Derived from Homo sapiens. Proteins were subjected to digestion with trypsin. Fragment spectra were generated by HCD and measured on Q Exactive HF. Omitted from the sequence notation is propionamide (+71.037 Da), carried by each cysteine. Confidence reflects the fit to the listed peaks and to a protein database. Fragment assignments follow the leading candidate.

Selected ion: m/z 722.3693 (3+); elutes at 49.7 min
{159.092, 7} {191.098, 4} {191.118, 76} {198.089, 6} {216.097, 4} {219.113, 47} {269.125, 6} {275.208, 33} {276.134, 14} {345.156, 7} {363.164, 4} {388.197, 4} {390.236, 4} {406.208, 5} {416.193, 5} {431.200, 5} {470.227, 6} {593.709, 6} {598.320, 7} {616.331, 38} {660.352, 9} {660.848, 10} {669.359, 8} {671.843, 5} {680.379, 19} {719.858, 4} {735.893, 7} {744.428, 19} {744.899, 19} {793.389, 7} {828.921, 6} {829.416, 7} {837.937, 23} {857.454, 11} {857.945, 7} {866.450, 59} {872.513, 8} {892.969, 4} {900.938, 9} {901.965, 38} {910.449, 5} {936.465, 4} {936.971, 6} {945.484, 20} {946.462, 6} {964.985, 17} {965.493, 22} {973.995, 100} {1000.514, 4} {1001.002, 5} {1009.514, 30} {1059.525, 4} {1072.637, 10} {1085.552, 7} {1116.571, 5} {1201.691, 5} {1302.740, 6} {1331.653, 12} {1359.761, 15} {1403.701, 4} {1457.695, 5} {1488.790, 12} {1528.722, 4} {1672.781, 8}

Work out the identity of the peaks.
{"275.208": "y2", "390.236": "y3", "616.331": "y5", "744.428": "y6", "872.513": "y7", "1072.637": "y9", "1302.740": "y11", "1359.761": "y12", "680.379": "y12++", "1488.790": "y13", "744.899": "y13++", "837.937": "y14++", "866.450": "y15++", "901.965": "y16++", "945.484": "y17++", "973.995": "y18++", "1009.514": "y19++", "219.113": "b2", "276.134": "b3", "363.164": "b4", "598.320": "y5-H2O", "735.893": "y13-H2O++", "857.945": "y15-NH3++", "892.969": "y16-H2O++", "936.971": "y17-NH3++", "964.985": "y18-H2O++", "1000.514": "y19-H2O++", "345.156": "b4-H2O", "416.193": "b5-H2O", "191.118": "a2", "198.089": "internal AGS-H2O", "216.097": "internal AGS", "470.227": "internal KPED", "159.092": "Imm-W", "965.493": "y18-H2O++ isotope"}

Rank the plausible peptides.
FAGSAGWEGTESLKKPEDKK (secure, 99%)

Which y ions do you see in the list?
y2, y3, y5, y6, y7, y9, y11, y12, y13, y14, y15, y16, y17, y18 and y19.

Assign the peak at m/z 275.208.
m/z: 275.208 | Ion: y2 | Description: the last 2 residues (KK), charge 1+